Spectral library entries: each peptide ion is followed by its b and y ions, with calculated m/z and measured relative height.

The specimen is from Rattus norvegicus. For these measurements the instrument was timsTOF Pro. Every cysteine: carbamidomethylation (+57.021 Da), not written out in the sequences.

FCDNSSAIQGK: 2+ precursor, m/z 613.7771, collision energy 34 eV
m/z: 204.134 Int.: 0.62 [y2+]
m/z: 308.106 Int.: 0.57 [b2+]
m/z: 332.193 Int.: 0.28 [y3+]
m/z: 445.277 Int.: 0.21 [y4+]
m/z: 516.314 Int.: 0.34 [y5+]
m/z: 537.176 Int.: 1.00 [b4+]
m/z: 603.346 Int.: 0.15 [y6+]
m/z: 690.378 Int.: 0.55 [y7+]
m/z: 804.421 Int.: 0.45 [y8+]
m/z: 895.361 Int.: 0.25 [b8+]
m/z: 919.448 Int.: 0.34 [y9+]
m/z: 1079.479 Int.: 0.34 [y10+]

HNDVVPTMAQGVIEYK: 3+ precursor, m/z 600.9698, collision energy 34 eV
m/z: 310.176 Int.: 0.45 [y2+]
m/z: 331.666 Int.: 0.58 [b6++]
m/z: 367.136 Int.: 0.29 [b3+]
m/z: 439.219 Int.: 0.32 [y3+]
m/z: 466.204 Int.: 0.52 [b4+]
m/z: 519.768 Int.: 0.62 [y9++]
m/z: 552.303 Int.: 0.29 [y4+]
m/z: 565.273 Int.: 1.00 [b5+]
m/z: 618.818 Int.: 0.29 [y11++]
m/z: 651.371 Int.: 0.21 [y5+]
m/z: 662.326 Int.: 0.39 [b6+]
m/z: 668.352 Int.: 0.05 [y12++]
m/z: 708.393 Int.: 0.58 [y6+]
m/z: 746.367 Int.: 0.10 [b14++]
m/z: 763.373 Int.: 0.43 [b7+]
m/z: 836.451 Int.: 0.23 [y7+]
m/z: 907.488 Int.: 0.24 [y8+]
m/z: 965.451 Int.: 0.35 [b9+]
m/z: 1150.531 Int.: 0.17 [b11+]
m/z: 1236.629 Int.: 0.42 [y11+]

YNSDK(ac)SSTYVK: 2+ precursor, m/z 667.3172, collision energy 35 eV
m/z: 246.181 Int.: 0.26 [y2+]
m/z: 278.114 Int.: 0.37 [b2+]
m/z: 365.146 Int.: 0.37 [b3+]
m/z: 409.245 Int.: 0.23 [y3+]
m/z: 480.173 Int.: 0.57 [b4+]
m/z: 510.292 Int.: 0.55 [y4+]
m/z: 597.324 Int.: 0.42 [y5+]
m/z: 650.278 Int.: 0.36 [b5+]
m/z: 684.356 Int.: 0.75 [y6+]
m/z: 737.310 Int.: 0.24 [b6+]
m/z: 824.342 Int.: 0.14 [b7+]
m/z: 854.462 Int.: 1.00 [y7+]
m/z: 969.489 Int.: 0.52 [y8+]
m/z: 1056.521 Int.: 0.57 [y9+]
m/z: 1170.564 Int.: 0.27 [y10+]

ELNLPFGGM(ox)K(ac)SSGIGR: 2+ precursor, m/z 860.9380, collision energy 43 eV
m/z: 232.140 Int.: 0.19 [y2+]
m/z: 243.134 Int.: 0.65 [b2+]
m/z: 345.224 Int.: 0.25 [y3+]
m/z: 357.177 Int.: 1.00 [b3+]
m/z: 402.246 Int.: 0.21 [y4+]
m/z: 470.261 Int.: 0.94 [b4+]
m/z: 489.278 Int.: 0.20 [y5+]
m/z: 567.314 Int.: 0.10 [b5+]
m/z: 576.310 Int.: 0.26 [y6+]
m/z: 714.382 Int.: 0.23 [b6+]
m/z: 746.416 Int.: 0.25 [y7+]
m/z: 771.404 Int.: 0.36 [b7+]
m/z: 828.425 Int.: 0.40 [b8+]
m/z: 893.451 Int.: 0.14 [y8+]
m/z: 950.472 Int.: 0.10 [y9+]
m/z: 975.460 Int.: 0.21 [b9+]
m/z: 1007.494 Int.: 0.31 [y10+]
m/z: 1145.566 Int.: 0.21 [b10+]
m/z: 1154.562 Int.: 0.18 [y11+]
m/z: 1232.598 Int.: 0.15 [b11+]
m/z: 1251.615 Int.: 0.51 [y12+]
m/z: 1319.630 Int.: 0.27 [b12+]
m/z: 1489.736 Int.: 0.18 [b14+]

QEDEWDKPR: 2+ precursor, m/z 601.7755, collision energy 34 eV
m/z: 258.108 Int.: 0.23 [b2+]
m/z: 272.172 Int.: 0.28 [y2+]
m/z: 373.135 Int.: 0.22 [b3+]
m/z: 400.267 Int.: 0.42 [y3+]
m/z: 502.178 Int.: 0.09 [b4+]
m/z: 515.294 Int.: 1.00 [y4+]
m/z: 701.373 Int.: 0.33 [y5+]
m/z: 803.284 Int.: 0.11 [b6+]
m/z: 830.416 Int.: 0.25 [y6+]
m/z: 945.442 Int.: 0.22 [y7+]
m/z: 1074.485 Int.: 0.23 [y8+]

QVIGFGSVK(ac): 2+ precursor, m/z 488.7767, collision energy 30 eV
m/z: 228.134 Int.: 0.53 [b2+]
m/z: 341.218 Int.: 0.36 [b3+]
m/z: 432.245 Int.: 0.35 [y4+]
m/z: 545.308 Int.: 0.38 [b5+]
m/z: 579.314 Int.: 0.43 [y5+]
m/z: 636.335 Int.: 0.47 [y6+]
m/z: 749.419 Int.: 1.00 [y7+]

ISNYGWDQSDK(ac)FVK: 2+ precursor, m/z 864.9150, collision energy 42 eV
m/z: 201.123 Int.: 0.50 [b2+]
m/z: 315.166 Int.: 0.70 [b3+]
m/z: 393.250 Int.: 0.38 [y3+]
m/z: 478.230 Int.: 0.70 [b4+]
m/z: 535.251 Int.: 0.83 [b5+]
m/z: 563.355 Int.: 1.00 [y4+]
m/z: 678.382 Int.: 0.44 [y5+]
m/z: 721.330 Int.: 0.43 [b6+]
m/z: 765.414 Int.: 0.70 [y6+]
m/z: 836.357 Int.: 0.18 [b7+]
m/z: 893.473 Int.: 0.43 [y7+]
m/z: 964.416 Int.: 0.51 [b8+]
m/z: 1008.500 Int.: 0.75 [y8+]
m/z: 1166.475 Int.: 0.40 [b10+]
m/z: 1194.579 Int.: 0.48 [y9+]
m/z: 1251.600 Int.: 0.39 [y10+]
m/z: 1336.580 Int.: 0.24 [b11+]
m/z: 1414.664 Int.: 0.49 [y11+]
m/z: 1483.649 Int.: 0.31 [b12+]
m/z: 1615.739 Int.: 0.16 [y13+]

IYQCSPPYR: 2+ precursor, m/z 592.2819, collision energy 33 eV
m/z: 277.155 Int.: 0.18 [b2+]
m/z: 338.182 Int.: 0.38 [y2+]
m/z: 405.213 Int.: 0.18 [b3+]
m/z: 435.235 Int.: 0.52 [y3+]
m/z: 532.288 Int.: 0.63 [y4+]
m/z: 565.244 Int.: 0.37 [b4+]
m/z: 619.320 Int.: 0.47 [y5+]
m/z: 779.350 Int.: 1.00 [y6+]
m/z: 846.381 Int.: 0.35 [b7+]
m/z: 907.409 Int.: 0.41 [y7+]
m/z: 1070.472 Int.: 0.29 [y8+]

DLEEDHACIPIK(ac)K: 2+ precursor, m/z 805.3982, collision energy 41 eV
m/z: 317.218 Int.: 0.78 [y2+]
m/z: 358.161 Int.: 0.33 [b3+]
m/z: 430.302 Int.: 0.44 [y3+]
m/z: 487.203 Int.: 0.43 [b4+]
m/z: 527.355 Int.: 1.00 [y4+]
m/z: 602.230 Int.: 0.21 [b5+]
m/z: 640.439 Int.: 0.56 [y5+]
m/z: 739.289 Int.: 0.41 [b6+]
m/z: 800.470 Int.: 0.48 [y6+]
m/z: 810.326 Int.: 0.34 [b7+]
m/z: 871.507 Int.: 0.26 [y7+]
m/z: 970.357 Int.: 0.30 [b8+]
m/z: 1008.566 Int.: 0.22 [y8+]
m/z: 1083.441 Int.: 0.66 [b9+]
m/z: 1123.593 Int.: 0.31 [y9+]
m/z: 1180.494 Int.: 0.32 [b10+]
m/z: 1252.635 Int.: 0.17 [y10+]
m/z: 1293.578 Int.: 0.31 [b11+]
m/z: 1381.678 Int.: 0.05 [y11+]
m/z: 1463.683 Int.: 0.28 [b12+]

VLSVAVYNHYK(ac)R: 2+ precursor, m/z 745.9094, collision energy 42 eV
m/z: 300.192 Int.: 0.51 [b3+]
m/z: 470.297 Int.: 0.73 [b5+]
m/z: 508.288 Int.: 0.35 [y3+]
m/z: 569.366 Int.: 0.42 [b6+]
m/z: 645.347 Int.: 0.65 [y4+]
m/z: 759.390 Int.: 0.37 [y5+]
m/z: 922.453 Int.: 1.00 [y6+]
m/z: 1021.521 Int.: 0.49 [y7+]
m/z: 1092.558 Int.: 0.61 [y8+]
m/z: 1191.627 Int.: 0.47 [y9+]
m/z: 1278.659 Int.: 0.52 [y10+]

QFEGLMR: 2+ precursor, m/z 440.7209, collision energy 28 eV
m/z: 306.159 Int.: 0.53 [y2+]
m/z: 405.177 Int.: 0.74 [b3+]
m/z: 419.243 Int.: 0.52 [y3+]
m/z: 476.265 Int.: 1.00 [y4+]
m/z: 605.308 Int.: 0.96 [y5+]
m/z: 752.376 Int.: 0.57 [y6+]